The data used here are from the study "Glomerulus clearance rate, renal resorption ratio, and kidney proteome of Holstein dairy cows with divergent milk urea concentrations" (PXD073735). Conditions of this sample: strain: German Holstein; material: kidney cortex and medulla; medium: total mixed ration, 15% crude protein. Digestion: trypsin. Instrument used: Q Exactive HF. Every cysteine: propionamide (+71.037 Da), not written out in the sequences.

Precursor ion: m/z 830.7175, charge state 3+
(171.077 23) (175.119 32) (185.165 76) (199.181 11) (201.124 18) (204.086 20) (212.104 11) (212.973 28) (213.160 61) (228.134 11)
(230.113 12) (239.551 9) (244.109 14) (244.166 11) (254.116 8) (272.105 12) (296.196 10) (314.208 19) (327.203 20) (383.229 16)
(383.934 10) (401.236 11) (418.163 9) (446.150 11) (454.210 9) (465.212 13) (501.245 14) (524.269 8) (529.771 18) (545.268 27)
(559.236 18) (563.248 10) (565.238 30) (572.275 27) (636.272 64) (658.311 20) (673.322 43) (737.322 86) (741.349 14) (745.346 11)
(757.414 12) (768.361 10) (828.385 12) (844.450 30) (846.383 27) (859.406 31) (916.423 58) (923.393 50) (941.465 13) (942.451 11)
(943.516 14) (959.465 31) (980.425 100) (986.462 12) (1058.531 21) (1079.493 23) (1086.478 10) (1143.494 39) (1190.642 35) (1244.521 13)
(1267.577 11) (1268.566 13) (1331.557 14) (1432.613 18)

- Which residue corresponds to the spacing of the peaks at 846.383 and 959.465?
  Gap of 113.082 observed, consistent with residue mass 113.084 for leucine or isoleucine (L/I).

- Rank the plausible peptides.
  LVTSPCCIVTSTYGWTANM[Oxidation]ER - 99%

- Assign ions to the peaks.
  980.425 y8 | 737.322 y6 | 185.165 a2 | 636.272 y5 | 213.160 b2 | 916.423 y8-64 | 923.393 y7 | 673.322 y6-64 | 1143.494 y9 | 175.119 y1 | 859.406 y7-64 | 959.465 b8 | 565.238 y4 | 572.275 y5-64 | 846.383 b7 | 1079.493 y9-64 | 1058.531 b9 | 314.208 b3 | 559.236 int PCCI | 201.124 int VT | 1432.613 y12 | 383.229 b4-18 | 244.109 int GW | 1331.557 y11 | 941.465 b8-18 | 1244.521 y10 | 272.105 int PC | 828.385 b7-18 | 401.236 b4 | 446.150 int PCC | 563.248 y9-18^2+ | 296.196 b3-18

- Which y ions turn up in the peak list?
  y1, y4, y5, y6, y7, y8, y9, y10, y11 and y12.

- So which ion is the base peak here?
  At m/z 980.425: y8, corresponding to the last 8 residues (GWTANMER), charge 1+.

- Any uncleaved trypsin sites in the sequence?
  Missed sites: 0.